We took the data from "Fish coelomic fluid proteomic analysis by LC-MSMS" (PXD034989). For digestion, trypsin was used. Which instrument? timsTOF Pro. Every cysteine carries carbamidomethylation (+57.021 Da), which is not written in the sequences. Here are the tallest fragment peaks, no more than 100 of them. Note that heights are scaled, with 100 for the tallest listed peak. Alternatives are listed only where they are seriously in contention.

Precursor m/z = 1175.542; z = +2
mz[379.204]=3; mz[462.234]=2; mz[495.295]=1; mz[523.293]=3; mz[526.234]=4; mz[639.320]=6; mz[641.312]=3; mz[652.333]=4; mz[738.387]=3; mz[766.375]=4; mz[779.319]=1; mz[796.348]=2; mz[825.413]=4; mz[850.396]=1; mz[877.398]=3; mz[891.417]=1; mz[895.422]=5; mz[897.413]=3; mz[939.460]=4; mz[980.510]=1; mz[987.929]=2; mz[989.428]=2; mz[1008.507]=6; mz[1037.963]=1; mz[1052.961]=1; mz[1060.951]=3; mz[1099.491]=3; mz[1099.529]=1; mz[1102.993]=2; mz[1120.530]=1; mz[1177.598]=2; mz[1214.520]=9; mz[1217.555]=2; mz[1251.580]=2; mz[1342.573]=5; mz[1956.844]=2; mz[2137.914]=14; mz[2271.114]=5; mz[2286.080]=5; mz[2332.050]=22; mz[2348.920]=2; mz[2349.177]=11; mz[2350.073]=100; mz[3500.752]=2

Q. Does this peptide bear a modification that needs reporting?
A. Yes, record oxidation on M16.

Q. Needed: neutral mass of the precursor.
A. Evaluating 2 × (m/z − 1.00728) gives 2349.069 Da.

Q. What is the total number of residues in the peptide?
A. 19 residues long.

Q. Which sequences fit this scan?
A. VLYFENELQDCNSVLM(+15.99)MTK
Match confidence: 85%
Alternatives: VLYFENELQDCNSVLMM(+15.99)TK (10%)

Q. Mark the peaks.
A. y3 (379.20), y4-CH4SO (462.23), a4 (495.30), b4 (523.29), y4 (526.23), y5 (639.32), b5 (652.33), y6 (738.39), b6 (766.38), y7 (825.41), b7-H2O (877.40), b7 (895.42), y8 (939.46), a8 (980.51), y16 2+ (987.93), b8 (1008.51), y17-NH3 2+ (1060.95), y9 (1099.49), y10 (1214.52), b10 (1251.58), y11 (1342.57), y16-H2O (1956.84), y17 (2137.91), precursor (2350.07)

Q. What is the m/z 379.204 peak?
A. It is y3 at m/z 379.204: the last 3 residues (MTK), charge 1+.

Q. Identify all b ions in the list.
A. b4, b5, b6, b7, b8 and b10.